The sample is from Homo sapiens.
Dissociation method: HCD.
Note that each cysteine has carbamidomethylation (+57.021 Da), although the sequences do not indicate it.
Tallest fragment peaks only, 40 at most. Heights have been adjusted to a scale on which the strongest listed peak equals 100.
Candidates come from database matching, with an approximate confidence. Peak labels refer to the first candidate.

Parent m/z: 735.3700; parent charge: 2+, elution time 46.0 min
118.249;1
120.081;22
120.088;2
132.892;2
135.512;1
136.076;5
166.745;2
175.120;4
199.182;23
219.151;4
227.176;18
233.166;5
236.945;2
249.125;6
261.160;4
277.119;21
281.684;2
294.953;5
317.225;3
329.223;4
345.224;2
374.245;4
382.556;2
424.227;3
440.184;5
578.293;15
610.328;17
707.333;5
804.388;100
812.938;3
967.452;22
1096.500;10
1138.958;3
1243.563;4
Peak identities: 120.081 is imm. F | 136.076 is imm. Y | 175.120 is y1 | 199.182 is a2 | 227.176 is b2 | 233.166 is internal LF-CO | 249.125 is internal FE-CO | 261.160 is internal LF | 277.119 is internal FE | 374.245 is b3 | 440.184 is internal FEY | 578.293 is y6 | 707.333 is y7 | 804.388 is y8 | 967.452 is y9 | 1096.500 is y10 | 1243.563 is y11
Putative peptide: LLFEYPESSSAAR
Certainty: 0.99
Next best: nothing close
Chemical formula: C66H100N16O22
Matched intensity: 82%
Neutral mass: 1468.725 Da